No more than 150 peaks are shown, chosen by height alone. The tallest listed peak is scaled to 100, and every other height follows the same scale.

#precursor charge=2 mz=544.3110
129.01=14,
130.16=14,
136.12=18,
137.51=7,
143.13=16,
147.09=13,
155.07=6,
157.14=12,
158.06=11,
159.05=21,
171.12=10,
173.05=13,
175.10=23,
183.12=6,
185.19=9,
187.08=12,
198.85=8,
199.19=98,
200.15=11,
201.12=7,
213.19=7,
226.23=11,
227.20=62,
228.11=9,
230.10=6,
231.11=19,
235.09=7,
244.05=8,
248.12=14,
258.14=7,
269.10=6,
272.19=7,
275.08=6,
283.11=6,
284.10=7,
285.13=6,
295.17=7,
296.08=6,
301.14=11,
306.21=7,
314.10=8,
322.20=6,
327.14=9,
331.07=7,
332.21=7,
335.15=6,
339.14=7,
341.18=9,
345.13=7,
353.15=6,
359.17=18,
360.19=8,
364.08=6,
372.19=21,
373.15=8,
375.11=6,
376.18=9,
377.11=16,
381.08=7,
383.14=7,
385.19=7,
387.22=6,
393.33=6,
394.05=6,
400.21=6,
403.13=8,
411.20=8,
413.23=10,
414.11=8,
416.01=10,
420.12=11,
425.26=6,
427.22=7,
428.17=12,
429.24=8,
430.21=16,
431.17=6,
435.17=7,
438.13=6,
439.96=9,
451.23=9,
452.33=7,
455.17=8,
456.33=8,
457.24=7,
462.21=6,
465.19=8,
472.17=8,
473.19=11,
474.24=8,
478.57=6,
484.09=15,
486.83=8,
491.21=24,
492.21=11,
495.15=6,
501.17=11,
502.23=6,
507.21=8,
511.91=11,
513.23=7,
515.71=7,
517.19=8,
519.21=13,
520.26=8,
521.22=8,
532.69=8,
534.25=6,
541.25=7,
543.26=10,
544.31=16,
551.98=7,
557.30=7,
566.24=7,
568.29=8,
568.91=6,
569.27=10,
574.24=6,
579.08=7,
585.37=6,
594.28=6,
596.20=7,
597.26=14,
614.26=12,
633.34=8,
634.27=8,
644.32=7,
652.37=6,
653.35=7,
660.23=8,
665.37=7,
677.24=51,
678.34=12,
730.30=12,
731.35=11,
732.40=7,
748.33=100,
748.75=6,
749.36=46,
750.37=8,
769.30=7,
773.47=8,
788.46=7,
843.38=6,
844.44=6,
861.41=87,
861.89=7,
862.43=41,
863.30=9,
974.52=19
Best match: ILIAWNETK [0.99]
Modifications: none | Elemental formula: C51H82N12O14 | Error: +0.1 ppm | Bonds covered: 8 of 8 | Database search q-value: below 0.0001 | Protein match: Amino acid adenylation domain (Tery_2968, Q110E8) | Residues: 449-457 | Species: Trichodesmium erythraeum | Observed mass: 1086.607 Da | Order taken from the database: none
Ion assignments: 147.09 y1 | 159.05 imm. W | 199.19 a2 | 227.20 b2 | 230.10 y2-H2O | 231.11 y2-NH3 | 248.12 y2 | 322.20 b3-H2O | 359.17 y3-H2O | 377.11 y3 | 393.33 b4-H2O | 411.20 b4 | 473.19 y4-H2O | 491.21 y4 | 492.21 y4 13C | 597.26 b5 | 660.23 y5-NH3 | 677.24 y5 | 678.34 y5 13C | 730.30 y6-H2O | 748.33 y6 | 843.38 y7-H2O | 861.41 y7 | 974.52 y8

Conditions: Source species: Trichodesmium erythraeum IMS101. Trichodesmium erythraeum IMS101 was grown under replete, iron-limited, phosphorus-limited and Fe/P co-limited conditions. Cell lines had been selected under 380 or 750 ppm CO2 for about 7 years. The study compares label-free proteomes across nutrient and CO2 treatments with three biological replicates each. Sample conditions: strain: IMS101. The peptides come from proteins digested with trypsin. What were the spectra measured on? Orbitrap Fusion. Fragment masses are of low resolution, good to about 0.5 m/z.